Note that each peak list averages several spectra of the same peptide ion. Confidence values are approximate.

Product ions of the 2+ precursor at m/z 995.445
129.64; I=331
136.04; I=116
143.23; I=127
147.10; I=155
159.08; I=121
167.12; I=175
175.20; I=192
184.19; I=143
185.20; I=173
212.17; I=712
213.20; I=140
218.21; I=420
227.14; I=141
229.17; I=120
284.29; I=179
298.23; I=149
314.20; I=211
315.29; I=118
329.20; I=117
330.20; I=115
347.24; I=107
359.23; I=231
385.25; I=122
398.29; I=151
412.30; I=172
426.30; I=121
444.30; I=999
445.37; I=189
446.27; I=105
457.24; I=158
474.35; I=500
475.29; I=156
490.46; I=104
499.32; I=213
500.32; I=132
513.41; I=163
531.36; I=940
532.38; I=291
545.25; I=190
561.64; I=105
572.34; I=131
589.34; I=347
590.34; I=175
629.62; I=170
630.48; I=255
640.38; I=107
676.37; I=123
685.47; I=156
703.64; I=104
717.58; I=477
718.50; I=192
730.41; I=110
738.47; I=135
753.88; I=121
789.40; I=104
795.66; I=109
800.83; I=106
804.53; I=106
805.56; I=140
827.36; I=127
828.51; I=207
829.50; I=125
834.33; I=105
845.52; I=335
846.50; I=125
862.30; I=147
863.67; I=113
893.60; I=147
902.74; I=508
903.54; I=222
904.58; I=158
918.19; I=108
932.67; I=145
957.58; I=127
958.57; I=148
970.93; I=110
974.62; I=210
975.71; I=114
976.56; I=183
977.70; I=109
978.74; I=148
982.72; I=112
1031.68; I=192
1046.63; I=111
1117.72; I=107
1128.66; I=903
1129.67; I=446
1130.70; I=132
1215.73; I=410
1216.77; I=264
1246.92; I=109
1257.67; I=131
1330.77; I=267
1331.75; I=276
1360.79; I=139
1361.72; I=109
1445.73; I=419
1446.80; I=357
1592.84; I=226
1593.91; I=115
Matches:
#1 ADPNFDDSPWQSVSPEAK 99%
Elemental formula: C87H124N22O32
Bonds covered: 16 of 17
Residues whose order the peaks leave open: A1-D2
Fragment ions:
y4	444.30
y5	531.36
y10	1128.66
y16^2	902.74
y7	717.58
y10+i	1129.67
y2	218.21
y13	1445.73
y11	1215.73
y13+i	1446.80
y8	845.52
y5+i	532.38
y12+i	1331.75
y12	1330.77
y11+i	1216.77
y6	630.48
y14	1592.84
y8-NH3	828.51
y9	1031.68
y7+i	718.50
b5	545.25
y4+i	445.37
b3	284.29
y1	147.10
b4	398.29
b8	862.30
y8+i	846.50
y8-NH3+i	829.50
y4-H2O	426.30
y14+i	1593.91
y3	347.24
a8	834.33

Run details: Source organism: Zea mays. Fragmentation | HCD. Low-resolution MS/MS; allow 0.5 m/z on fragment masses.